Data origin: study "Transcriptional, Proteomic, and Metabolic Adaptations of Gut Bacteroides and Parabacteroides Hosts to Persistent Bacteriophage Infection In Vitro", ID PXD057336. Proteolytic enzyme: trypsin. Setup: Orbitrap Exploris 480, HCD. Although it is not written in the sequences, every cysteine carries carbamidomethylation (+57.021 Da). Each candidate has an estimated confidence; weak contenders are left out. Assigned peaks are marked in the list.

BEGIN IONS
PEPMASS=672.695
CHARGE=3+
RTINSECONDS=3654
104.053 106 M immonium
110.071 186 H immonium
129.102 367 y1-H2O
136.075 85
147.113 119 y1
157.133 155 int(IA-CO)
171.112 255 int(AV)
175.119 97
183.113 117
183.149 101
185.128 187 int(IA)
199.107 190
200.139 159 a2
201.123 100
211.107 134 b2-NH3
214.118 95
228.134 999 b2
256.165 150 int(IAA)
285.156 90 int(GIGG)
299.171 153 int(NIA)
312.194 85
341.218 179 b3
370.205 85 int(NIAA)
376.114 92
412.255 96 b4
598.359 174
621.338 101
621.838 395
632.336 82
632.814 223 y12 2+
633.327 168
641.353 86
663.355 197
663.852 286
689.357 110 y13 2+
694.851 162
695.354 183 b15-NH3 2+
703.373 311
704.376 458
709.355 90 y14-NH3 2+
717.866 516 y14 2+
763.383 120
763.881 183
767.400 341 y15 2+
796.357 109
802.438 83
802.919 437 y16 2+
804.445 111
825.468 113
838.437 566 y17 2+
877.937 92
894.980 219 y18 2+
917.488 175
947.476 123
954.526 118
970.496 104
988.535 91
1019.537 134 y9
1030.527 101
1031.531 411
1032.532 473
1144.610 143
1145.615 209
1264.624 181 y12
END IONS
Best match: LNIAAVGIGGMGHTNINHVK - 99%
Cleavages seen: 9 of 19 | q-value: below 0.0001 | Residues whose order the peaks leave open: L1-N2, G9-M11, G12-V19
Further peaks fit a co-eluting peptide: TPINNVAETLGGR, 2+, precursor 671.36. Ions: y1 175.119, b2 199.107, b3 312.194, y6 632.336, y7 703.373, y8 802.438, y10 1030.527